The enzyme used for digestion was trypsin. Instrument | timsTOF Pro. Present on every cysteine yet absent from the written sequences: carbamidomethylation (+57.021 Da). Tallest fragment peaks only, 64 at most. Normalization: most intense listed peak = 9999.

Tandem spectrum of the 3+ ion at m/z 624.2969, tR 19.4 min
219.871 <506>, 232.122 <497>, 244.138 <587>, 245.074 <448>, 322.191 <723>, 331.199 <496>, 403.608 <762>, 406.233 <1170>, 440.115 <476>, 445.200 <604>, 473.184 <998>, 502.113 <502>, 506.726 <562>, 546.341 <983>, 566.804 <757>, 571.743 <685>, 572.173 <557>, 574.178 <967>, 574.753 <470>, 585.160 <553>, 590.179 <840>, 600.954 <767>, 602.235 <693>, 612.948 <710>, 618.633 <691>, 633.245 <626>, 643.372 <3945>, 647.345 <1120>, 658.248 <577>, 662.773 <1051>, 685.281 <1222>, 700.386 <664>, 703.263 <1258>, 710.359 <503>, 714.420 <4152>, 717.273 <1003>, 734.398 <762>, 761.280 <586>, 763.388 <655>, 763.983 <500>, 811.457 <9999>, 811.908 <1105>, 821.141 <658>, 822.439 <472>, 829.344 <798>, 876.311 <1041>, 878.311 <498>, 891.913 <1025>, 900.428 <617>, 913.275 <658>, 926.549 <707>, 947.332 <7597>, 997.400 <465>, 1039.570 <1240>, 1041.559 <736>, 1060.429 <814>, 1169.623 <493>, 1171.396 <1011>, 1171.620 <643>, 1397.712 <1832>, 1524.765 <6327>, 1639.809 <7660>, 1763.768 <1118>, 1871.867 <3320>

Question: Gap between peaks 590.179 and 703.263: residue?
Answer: Gap of 113.084 observed, consistent with residue mass 113.084 for leucine or isoleucine (L/I).

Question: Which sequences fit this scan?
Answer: ACDGADIEDLPAPSKPSK [high, 99%]

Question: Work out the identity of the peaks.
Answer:
  245.074 internal ED
  322.191 y6^2
  331.199 y3
  406.233 y8^2
  473.184 internal DIED
  572.173 b6-H2O
  590.179 b6
  618.633 precursor-NH3^3
  643.372 y6
  703.263 b7
  714.420 y7
  734.398 y14^2
  811.457 y8
  811.908 y16-NH3^2
  891.913 y17-NH3^2
  900.428 y17^2
  947.332 b9
  1039.570 y10
  1060.429 b10
  1524.765 y15
  1639.809 y16

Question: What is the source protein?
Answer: BHLH domain-containing protein (PDIGIT_LOCUS12657, A0A9W4URL4), residues 363 to 380.

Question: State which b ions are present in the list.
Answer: b6, b7, b9 and b10.